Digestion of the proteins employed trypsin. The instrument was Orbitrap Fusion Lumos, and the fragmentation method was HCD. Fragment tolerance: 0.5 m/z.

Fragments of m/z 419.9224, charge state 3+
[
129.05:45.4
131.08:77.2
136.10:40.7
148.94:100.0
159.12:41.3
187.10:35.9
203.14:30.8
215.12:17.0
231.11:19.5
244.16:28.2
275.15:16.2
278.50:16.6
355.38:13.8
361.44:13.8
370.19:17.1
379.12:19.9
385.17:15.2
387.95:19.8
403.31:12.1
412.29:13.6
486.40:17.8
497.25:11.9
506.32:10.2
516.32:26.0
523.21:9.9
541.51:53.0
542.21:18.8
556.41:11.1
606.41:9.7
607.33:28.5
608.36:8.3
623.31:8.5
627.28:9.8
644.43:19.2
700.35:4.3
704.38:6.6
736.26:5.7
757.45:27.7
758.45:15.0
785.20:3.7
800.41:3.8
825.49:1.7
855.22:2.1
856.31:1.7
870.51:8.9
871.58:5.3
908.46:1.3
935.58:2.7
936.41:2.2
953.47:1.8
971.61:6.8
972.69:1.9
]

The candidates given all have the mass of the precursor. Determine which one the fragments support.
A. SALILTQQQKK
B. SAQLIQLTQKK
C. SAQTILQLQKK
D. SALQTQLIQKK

C = SAQTILQLQKK. Ion types: b and y; matched: 6 for A, 7 for B, 13 for C and 8 for D.

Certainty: 99%
What each peak is:
y1-H2O: 129.05
a2: 131.08
b2: 159.12
y2: 275.15
b4-H2O: 370.19
y6++: 379.12
y3: 403.31
y8++: 486.40
y4: 516.32
y9-H2O++: 541.51
b10++: 556.41
y5: 644.43
y6: 757.45
y6 isotope: 758.45
y7: 870.51
y7 isotope: 871.58
y8: 971.61
y8 isotope: 972.69